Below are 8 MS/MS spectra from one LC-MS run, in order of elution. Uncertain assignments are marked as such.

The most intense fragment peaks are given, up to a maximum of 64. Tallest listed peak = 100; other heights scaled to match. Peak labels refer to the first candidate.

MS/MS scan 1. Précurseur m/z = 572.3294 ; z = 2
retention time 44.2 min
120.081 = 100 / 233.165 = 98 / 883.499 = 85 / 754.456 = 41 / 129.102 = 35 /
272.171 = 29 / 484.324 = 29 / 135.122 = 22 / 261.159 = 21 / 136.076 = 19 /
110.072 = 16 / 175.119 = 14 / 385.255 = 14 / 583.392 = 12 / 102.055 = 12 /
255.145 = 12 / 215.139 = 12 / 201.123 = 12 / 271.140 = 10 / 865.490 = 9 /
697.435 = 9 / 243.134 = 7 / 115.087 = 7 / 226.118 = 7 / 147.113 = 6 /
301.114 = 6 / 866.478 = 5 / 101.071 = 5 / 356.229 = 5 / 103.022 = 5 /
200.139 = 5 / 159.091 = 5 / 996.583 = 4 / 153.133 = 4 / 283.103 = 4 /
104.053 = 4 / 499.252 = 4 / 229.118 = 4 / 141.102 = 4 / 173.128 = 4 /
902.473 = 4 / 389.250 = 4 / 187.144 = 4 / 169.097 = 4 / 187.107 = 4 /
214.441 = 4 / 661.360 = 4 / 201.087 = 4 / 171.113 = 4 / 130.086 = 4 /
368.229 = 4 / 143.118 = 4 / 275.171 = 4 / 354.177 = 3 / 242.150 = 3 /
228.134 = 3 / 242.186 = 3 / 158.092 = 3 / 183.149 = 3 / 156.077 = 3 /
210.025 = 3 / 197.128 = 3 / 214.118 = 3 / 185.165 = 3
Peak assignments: y(1) (175.119), y(2) (272.171), y(3) (385.255), y(4) (484.324), y(5) (583.392), y(6) (697.435), y(7) (754.456), y(8) (883.499), y(9) (996.583), b(2) (261.159), y(1)-NH3 (158.092), y(2)-NH3 (255.145), y(3)-NH3 (368.229), y(8)-H2O (865.490), y(8)-NH3 (866.478), a(2) (233.165), NV internal (214.118), IE-CO internal (215.139), IE internal (243.134), GNV internal (271.140), EGN-H2O internal (283.103), EGN internal (301.114), Imm-E (102.055), Imm-F (120.081)
Sequences that fit:
1. FIEGNVVIPR [99%]
Residues whose order the peaks leave open: none

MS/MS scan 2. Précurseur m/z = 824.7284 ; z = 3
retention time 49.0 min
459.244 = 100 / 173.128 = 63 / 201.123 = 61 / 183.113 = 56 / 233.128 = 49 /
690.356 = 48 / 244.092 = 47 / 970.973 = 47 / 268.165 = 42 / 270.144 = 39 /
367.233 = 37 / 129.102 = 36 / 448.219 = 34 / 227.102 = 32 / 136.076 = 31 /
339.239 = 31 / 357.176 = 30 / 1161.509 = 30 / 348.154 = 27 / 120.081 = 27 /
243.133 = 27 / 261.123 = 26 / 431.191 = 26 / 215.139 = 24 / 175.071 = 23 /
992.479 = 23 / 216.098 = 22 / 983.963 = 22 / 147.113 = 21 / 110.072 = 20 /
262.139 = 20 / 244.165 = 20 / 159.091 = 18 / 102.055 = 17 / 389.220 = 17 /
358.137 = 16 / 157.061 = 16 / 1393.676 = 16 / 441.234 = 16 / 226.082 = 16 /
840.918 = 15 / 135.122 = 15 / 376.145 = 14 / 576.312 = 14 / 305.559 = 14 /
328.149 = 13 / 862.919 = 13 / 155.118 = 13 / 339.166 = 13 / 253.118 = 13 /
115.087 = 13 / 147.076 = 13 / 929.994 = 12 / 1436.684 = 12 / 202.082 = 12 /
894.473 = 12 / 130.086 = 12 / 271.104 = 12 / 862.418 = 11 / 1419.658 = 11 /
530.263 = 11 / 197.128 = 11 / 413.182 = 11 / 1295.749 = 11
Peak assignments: y(1) (147.113), y(2) (262.139), y(3) (448.219), y(4) (576.312), y(5) (690.356), y(11) (1436.684), y(14)²⁺ (862.418), y(16)²⁺ (992.479), b(2) (201.123), y(1)-H2O (129.102), y(1)-NH3 (130.086), y(3)-NH3 (431.191), y(3)-NH3²⁺ (216.098), y(11)-NH3 (1419.658), y(16)-NH3²⁺ (983.963), b(2)-H2O (183.113), b(3)-H2O (270.144), b(4)-H2O (357.176), a(2) (173.128), PYS internal (348.154), SSSN internal (376.145), Imm-E (102.055), Imm-Y (136.076), Imm-W (159.091), y(14)²⁺+i (862.919)
Sequences that fit:
1. ISSSNPYSTVTMDELR(cit)NKWDK [35%]
2. none of these [65%]

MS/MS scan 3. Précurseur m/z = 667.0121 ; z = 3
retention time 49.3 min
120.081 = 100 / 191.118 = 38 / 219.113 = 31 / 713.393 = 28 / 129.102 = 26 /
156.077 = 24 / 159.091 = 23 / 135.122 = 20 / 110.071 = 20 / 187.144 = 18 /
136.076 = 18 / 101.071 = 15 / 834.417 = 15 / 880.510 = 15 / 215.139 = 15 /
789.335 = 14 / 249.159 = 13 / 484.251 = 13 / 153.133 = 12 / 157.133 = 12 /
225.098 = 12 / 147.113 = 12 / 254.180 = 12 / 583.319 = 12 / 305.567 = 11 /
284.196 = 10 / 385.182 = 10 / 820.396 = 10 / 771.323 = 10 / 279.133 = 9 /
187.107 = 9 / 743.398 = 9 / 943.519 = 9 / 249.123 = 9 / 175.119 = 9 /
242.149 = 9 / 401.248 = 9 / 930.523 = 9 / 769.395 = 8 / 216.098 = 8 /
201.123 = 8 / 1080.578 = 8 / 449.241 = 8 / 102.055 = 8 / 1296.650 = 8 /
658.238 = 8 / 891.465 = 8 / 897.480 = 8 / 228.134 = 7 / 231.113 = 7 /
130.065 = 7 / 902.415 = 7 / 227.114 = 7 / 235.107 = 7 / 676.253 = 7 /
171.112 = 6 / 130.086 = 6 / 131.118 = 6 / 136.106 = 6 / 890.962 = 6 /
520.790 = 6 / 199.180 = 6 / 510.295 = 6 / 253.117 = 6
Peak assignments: y(1) (153.133), y(2) (254.180), y(3) (401.248), y(6) (743.398), y(8) (943.519), y(9) (1080.578), y(11) (1296.650), y(15)²⁺ (834.417), y(16)²⁺ (890.962), b(2) (219.113), y(1)-H2O (135.122), y(1)-NH3 (136.106), b(9)-NH3 (902.415), a(2) (191.118), AIG internal (242.149), Imm-Q (101.071), Imm-E (102.055), Imm-H (110.071), Imm-F (120.081), y(16)²⁺+i (891.465)
Sequences that fit:
1. FAIGSQVSEHSIVQDFTK(+6) [99%]
Residues whose order the peaks leave open: F1-A2, G4-V7, S8-E9, S11-I12, V13-D15

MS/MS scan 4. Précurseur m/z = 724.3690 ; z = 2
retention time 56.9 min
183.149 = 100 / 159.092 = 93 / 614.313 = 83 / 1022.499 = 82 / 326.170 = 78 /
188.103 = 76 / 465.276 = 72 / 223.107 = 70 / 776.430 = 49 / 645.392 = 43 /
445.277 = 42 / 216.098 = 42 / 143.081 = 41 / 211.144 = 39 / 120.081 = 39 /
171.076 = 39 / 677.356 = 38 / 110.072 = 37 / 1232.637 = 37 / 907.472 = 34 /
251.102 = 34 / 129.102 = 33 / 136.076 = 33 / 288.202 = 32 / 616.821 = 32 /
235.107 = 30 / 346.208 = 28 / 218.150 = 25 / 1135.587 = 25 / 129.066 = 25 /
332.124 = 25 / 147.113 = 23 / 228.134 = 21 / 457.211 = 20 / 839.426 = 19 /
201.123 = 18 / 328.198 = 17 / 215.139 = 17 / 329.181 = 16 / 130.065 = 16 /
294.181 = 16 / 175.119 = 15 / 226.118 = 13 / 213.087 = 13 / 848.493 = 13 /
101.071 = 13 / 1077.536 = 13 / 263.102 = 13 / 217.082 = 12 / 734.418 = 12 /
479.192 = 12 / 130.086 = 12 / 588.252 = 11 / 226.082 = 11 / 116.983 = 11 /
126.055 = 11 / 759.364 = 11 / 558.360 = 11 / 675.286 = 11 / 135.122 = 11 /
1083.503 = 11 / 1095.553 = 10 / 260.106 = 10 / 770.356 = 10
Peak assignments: y(1) (147.113), y(2) (218.150), y(3) (346.208), y(4) (445.277), y(5) (558.360), y(6) (645.392), y(7) (776.430), y(8) (907.472), y(9) (1022.499), y(10) (1135.587), y(11) (1232.637), y(11)²⁺ (616.821), b(2) (216.098), y(1)-H2O (129.102), y(1)-NH3 (130.086), y(2)-NH3 (201.123), y(3)-H2O (328.198), y(3)-NH3 (329.181), a(2) (188.103), PLD internal (326.170), PLDM internal (457.211), PLDMM internal (588.252), PLDMMS internal (675.286), Imm-Q (101.071)
Sequences that fit:
1. NTPLDMMSIVQAK [99%]
Residues whose order the peaks leave open: N1-T2

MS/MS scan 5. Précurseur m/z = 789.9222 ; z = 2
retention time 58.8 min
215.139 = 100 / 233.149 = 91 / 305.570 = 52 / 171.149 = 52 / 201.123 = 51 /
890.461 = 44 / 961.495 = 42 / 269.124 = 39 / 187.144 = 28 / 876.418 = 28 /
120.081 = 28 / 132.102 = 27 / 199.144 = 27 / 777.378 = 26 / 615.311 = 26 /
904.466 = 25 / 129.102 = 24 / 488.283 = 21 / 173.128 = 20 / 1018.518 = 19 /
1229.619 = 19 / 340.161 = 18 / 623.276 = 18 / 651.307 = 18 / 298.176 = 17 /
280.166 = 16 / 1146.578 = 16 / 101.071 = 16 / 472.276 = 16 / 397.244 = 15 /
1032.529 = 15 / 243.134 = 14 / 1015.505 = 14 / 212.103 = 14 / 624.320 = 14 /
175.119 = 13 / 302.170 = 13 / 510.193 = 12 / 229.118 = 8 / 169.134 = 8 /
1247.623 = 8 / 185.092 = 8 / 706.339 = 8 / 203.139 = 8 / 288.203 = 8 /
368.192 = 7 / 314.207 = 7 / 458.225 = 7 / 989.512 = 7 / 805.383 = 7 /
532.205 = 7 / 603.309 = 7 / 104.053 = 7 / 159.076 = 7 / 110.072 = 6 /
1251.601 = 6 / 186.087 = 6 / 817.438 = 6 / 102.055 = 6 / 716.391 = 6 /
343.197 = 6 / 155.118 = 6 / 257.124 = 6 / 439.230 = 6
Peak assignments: y(1) (132.102), y(2) (233.149), b(3) (343.197), b(4) (458.225), b(6) (706.339), b(7) (777.378), b(8) (890.461), b(9) (961.495), b(10) (1018.518), b(11) (1146.578), b(12) (1247.623), b(12)²⁺ (624.320), y(2)-H2O (215.139), y(3)-H2O (314.207), b(12)-H2O (1229.619), b(12)-H2O²⁺ (615.311), AGQ internal (257.124), TVT internal (302.170), Imm-Q (101.071), Imm-F (120.081)
Sequences that fit:
1. KVDDFTALAGQTVTL [99%]
Residues whose order the peaks leave open: K1-D3, F5-T6

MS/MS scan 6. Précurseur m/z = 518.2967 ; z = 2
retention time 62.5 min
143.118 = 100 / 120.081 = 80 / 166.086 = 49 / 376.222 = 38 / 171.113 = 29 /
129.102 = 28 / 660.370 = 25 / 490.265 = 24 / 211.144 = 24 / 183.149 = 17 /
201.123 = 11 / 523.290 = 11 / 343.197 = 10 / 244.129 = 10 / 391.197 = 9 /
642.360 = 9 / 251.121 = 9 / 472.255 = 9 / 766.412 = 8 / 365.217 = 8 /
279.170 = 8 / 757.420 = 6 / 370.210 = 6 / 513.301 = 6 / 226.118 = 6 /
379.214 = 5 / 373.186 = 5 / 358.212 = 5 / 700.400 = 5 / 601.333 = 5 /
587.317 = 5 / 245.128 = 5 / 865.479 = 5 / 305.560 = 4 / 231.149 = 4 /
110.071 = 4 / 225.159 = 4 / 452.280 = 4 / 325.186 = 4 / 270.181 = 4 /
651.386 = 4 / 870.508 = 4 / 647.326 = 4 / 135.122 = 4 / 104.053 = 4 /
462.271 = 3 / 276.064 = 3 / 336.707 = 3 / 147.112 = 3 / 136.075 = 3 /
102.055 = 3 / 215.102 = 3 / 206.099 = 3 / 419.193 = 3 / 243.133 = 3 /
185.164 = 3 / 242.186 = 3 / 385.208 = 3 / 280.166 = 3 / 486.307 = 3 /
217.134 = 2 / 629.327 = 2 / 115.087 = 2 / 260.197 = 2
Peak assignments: y(1) (166.086), y(2) (279.170), y(3) (376.222), y(4) (523.290), y(5) (651.386), y(6) (766.412), y(7) (865.479), b(2) (171.113), b(3) (270.181), b(4) (385.208), b(5) (513.301), b(6) (660.370), b(7) (757.420), b(7)²⁺ (379.214), b(8) (870.508), y(3)-H2O (358.212), b(6)-H2O (642.360), b(7)-H2O²⁺ (370.210), a(2) (143.118), a(3) (242.186), PL-CO internal (183.149), PL internal (211.144), VD internal (215.102), FP-CO internal (217.134), DK internal (244.129), FP internal (245.128), VDK internal (343.197), DKF internal (391.197), KFPL internal (486.307), VDKF internal (490.265), Imm-F (120.081)
Sequences that fit:
1. GLVDKFPLF [99%]
Residues whose order the peaks leave open: G1-L2

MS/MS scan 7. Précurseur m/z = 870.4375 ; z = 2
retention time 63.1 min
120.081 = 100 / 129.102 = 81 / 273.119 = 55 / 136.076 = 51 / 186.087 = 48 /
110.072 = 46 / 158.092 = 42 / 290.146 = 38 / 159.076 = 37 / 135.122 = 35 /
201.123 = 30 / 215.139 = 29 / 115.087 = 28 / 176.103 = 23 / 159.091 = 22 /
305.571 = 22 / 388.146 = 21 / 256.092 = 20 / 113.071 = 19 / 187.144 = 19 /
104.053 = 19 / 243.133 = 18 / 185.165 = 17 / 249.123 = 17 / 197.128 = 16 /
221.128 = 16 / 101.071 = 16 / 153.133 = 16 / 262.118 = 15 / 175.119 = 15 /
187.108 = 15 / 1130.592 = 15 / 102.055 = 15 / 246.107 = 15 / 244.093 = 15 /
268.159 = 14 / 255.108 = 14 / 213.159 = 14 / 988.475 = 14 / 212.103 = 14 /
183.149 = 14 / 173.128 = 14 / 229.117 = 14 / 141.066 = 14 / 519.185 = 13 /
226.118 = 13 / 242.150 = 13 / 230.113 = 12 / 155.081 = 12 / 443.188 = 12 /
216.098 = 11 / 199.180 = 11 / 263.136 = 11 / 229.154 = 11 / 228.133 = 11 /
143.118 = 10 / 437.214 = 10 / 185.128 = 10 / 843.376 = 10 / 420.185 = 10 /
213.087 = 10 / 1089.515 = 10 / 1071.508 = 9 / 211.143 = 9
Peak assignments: y(1) (176.103), y(2) (290.146), y(3) (437.214), b(2) (186.087), b(3) (273.119), b(4) (388.146), b(5) (519.185), b(9) (988.475), b(10) (1089.515), y(1)-NH3 (159.076), y(3)-NH3 (420.185), b(3)-H2O (255.108), b(3)-NH3 (256.092), b(10)-H2O (1071.508), a(2) (158.092), Imm-M (104.053), Imm-F (120.081)
Sequences that fit:
1. NASDMIDKLTLTFNR(cit) [90%]
Residues whose order the peaks leave open: N1-A2, I6-L9, L11-T12

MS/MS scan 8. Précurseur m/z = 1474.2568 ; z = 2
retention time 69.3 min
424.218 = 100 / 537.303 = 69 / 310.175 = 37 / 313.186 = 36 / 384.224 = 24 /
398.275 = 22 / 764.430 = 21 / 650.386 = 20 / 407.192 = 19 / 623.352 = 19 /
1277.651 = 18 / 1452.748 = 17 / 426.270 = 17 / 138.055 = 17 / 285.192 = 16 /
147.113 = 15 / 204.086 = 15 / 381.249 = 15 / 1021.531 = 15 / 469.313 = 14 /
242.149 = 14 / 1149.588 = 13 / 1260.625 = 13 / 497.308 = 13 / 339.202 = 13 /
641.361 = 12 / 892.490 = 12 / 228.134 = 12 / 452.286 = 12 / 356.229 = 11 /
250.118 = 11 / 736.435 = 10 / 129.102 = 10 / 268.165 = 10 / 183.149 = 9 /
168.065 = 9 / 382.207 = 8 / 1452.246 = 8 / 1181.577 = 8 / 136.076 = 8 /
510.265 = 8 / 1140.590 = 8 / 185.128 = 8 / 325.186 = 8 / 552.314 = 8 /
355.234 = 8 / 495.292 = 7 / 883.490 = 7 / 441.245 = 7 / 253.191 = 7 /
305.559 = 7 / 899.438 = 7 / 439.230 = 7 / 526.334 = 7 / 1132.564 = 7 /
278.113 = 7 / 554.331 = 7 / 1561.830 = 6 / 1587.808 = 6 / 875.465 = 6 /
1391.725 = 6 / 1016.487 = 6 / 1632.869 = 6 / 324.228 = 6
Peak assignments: y(1) (147.113), y(2) (310.175), y(3) (424.218), y(4) (537.303), y(5) (650.386), y(6) (764.430), y(7) (892.490), y(8) (1021.531), y(9) (1149.588), y(10) (1277.651), y(22)²⁺ (1260.625), b(2) (185.128), b(4) (313.186), b(5) (426.270), b(6) (497.308), b(7) (554.331), b(8) (641.361), b(10) (883.490), b(12) (1140.590), y(1)-H2O (129.102), y(3)-NH3 (407.192), y(7)-NH3 (875.465), y(9)-NH3 (1132.564), b(8)-H2O (623.352), b(9)-H2O (736.435), a(4) (285.192), a(5) (398.275), a(6) (469.313), a(7) (526.334), NI internal (228.134), AGL internal (242.149), NY-CO internal (250.118), NY internal (278.113), Imm-Y (136.076)
Sequences that fit:
1. LAAGLAGSLEEQMAGLRQQEQNIINYK at M+2 [70%]
2. LAAGLAGSLEEQMAGLRQ(deam)QEQNIINYK at M+1 [20%]
3. LAAGLAGSLEEQMAGLRQQ(deam)EQNIINYK at M+1 [5%]
The extra dalton could be deamidation or an isotope peak.

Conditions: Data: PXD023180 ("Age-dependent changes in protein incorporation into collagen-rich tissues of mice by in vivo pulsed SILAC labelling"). The biological material was derived from Mus musculus. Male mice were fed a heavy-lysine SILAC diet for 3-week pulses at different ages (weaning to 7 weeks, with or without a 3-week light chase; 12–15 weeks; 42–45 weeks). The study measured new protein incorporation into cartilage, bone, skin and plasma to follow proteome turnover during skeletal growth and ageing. Bone/cartilage: DTT/IAA, 4 M GuHCl, trypsin; plasma and cryomilled skin: urea/SDS extraction, methanol/chloroform precipitation, trypsin; C18 SPE. Nano-LC (50 cm EASY-Spray, 60 min gradient) on Orbitrap Fusion Lumos or Q Exactive HF. Conditions of this sample: treatment: pulsed SILAC heavy lysine diet. The protease used was trypsin. Fragmented using HCD.